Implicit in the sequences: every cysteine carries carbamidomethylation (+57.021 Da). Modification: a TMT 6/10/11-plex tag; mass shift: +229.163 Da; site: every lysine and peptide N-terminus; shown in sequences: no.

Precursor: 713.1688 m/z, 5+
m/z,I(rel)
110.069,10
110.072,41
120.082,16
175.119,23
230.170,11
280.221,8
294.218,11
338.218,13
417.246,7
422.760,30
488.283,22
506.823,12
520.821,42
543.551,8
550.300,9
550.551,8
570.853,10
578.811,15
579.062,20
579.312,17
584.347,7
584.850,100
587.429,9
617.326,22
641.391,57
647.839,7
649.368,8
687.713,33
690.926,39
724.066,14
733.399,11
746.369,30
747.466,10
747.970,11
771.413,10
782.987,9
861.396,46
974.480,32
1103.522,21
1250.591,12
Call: KPCPVQIVLAHEDDHNFELDEEALER
Estimated probability: 99%
Mods: only the fixed ones; Explained intensity: 81%; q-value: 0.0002; Observed mass: 3560.808 Da
Peaks accounted for: {"b6^2+": 584.85, "b7^2+": 641.39, "y7": 861.40, "b5^2+": 520.82, "H immonium": 110.07, "b8^2+": 690.93, "b14^3+": 687.71, "y8": 974.48, "y6": 746.37, "b3^2+": 422.76, "y1": 175.12, "y5": 617.33, "y4": 488.28, "y9": 1103.52, "F immonium": 120.08, "y10": 1250.59, "b1^2+": 294.22, "b9^2+ isotope": 747.97, "cleaved tag": 230.17, "b15^3+": 733.40, "b16^3+": 771.41, "b9^2+": 747.47, "b1": 587.43, "b10^2+": 782.99, "b13^3+": 649.37, "y3": 417.25}

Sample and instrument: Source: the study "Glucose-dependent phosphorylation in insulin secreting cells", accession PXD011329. Sample: Rattus norvegicus. Conditions of this sample: strain: INS-1E; material: cell lysate; medium: Krebs-Ringer bicarbonate HEPES buffer; extract: TiO2 phosphopeptide-enriched; multiplexed conditions: high glucose 16.7 mM and low glucose 2.5 mM at 5, 30 and 60 min. Proteolysis: trypsin. The mass spectrometer was LTQ Orbitrap Elite.